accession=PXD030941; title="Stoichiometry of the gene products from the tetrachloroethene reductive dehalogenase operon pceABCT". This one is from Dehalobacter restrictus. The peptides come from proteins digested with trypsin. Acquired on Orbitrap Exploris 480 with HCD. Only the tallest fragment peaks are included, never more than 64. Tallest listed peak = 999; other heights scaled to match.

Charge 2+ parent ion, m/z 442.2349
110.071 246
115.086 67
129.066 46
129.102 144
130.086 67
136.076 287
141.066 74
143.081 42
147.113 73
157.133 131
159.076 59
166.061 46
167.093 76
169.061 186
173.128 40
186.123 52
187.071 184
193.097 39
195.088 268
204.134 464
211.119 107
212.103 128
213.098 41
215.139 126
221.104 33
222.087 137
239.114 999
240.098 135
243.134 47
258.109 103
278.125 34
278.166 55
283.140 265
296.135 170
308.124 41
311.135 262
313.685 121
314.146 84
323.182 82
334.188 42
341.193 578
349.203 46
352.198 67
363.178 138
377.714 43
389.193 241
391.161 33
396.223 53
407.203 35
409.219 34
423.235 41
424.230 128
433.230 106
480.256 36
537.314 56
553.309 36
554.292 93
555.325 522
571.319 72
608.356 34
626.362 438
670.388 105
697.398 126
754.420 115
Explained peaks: 110.07: immonium H; 115.09: AA-CO internal; 129.07: GA internal; 129.10: y1-H2O; 130.09: y1-NH3; 143.08: AA internal; 147.11: y1; 159.08: a2; 167.09: HG-CO internal; 169.06: b2-H2O; 186.12: y2-H2O; 187.07: b2; 195.09: HG internal; 204.13: y2; 211.12: TH-CO internal; 215.14: IT internal; 221.10: TH-H2O internal; 239.11: TH internal; 240.10: b3-H2O; 258.11: b3; 278.13: THG-H2O internal; 278.17: y5++; 296.14: THG internal; 311.14: b4-H2O; 313.69: y6++; 323.18: y3-H2O; 334.19: ITH-H2O internal; 341.19: y3; 349.20: y7++; 352.20: ITH internal; 377.71: y8++; 409.22: ITHG internal; 423.24: AITH internal; 424.23: y4-H2O; 433.23: prec-H2O++; 537.31: y5-H2O; 555.33: y5; 608.36: y6-H2O; 626.36: y6; 697.40: y7; 754.42: y8
Suggested sequence: EGAAITHGK
Posterior probability: 50%
Other candidates: EGAALTHGK, probability 50%
These differ only by I and L, which have the same mass.